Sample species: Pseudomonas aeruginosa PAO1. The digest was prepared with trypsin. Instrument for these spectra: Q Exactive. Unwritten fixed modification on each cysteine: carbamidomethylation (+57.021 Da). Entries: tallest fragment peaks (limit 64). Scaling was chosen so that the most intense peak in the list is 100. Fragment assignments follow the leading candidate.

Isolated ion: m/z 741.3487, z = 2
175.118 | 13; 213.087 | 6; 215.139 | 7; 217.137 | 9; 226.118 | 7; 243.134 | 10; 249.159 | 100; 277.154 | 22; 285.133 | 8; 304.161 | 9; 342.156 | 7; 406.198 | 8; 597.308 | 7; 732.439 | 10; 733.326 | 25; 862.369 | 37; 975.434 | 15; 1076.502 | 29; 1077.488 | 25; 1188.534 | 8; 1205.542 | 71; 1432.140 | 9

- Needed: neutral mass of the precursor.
  1480.683 Da. Working: subtract the proton mass 1.00728 from the m/z, then multiply by 2.

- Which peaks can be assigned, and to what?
  175.118: y1 +R, 304.161: y2 +E, 733.326: y5 +NWE, 862.369: y6 +E, 1076.502: y8 +TL, 1205.542: y9 +E, 277.154: b2 +YI, 406.198: b3 +E, 249.159: a2, 215.139: internal TL, 243.134: internal IE

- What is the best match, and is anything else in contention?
  YIETLENWEER - 99%